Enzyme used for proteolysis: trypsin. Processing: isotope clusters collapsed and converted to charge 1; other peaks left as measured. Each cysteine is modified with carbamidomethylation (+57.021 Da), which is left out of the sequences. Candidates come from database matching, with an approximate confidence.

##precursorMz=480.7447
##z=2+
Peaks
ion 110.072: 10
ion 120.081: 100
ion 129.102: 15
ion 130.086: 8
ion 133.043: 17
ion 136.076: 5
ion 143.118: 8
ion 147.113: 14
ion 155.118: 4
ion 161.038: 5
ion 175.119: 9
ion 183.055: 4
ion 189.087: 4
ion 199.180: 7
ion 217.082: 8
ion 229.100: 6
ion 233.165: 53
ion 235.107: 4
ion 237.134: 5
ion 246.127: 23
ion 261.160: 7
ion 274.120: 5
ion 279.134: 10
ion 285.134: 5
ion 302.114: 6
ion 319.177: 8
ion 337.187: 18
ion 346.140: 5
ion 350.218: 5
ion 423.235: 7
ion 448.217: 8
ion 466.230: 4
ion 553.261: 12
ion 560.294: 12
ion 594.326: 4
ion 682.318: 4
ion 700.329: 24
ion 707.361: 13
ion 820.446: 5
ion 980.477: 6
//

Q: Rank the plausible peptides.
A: FIFSEW(+3.99)K
Confidence: good
Also possible: nothing close

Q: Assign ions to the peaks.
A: 120.081 -> F immonium, 233.165 -> a2, 700.329 -> y5, 337.187 -> y2, 129.102 -> y1-H2O, 147.113 -> y1, 553.261 -> y4, 448.217 -> y3-H2O, 130.086 -> y1-NH3, 319.177 -> y2-H2O, 217.082 -> internal-SE, 261.160 -> b2, 189.087 -> internal-SE-CO, 235.107 -> internal-FS, 466.230 -> y3, 682.318 -> y5-H2O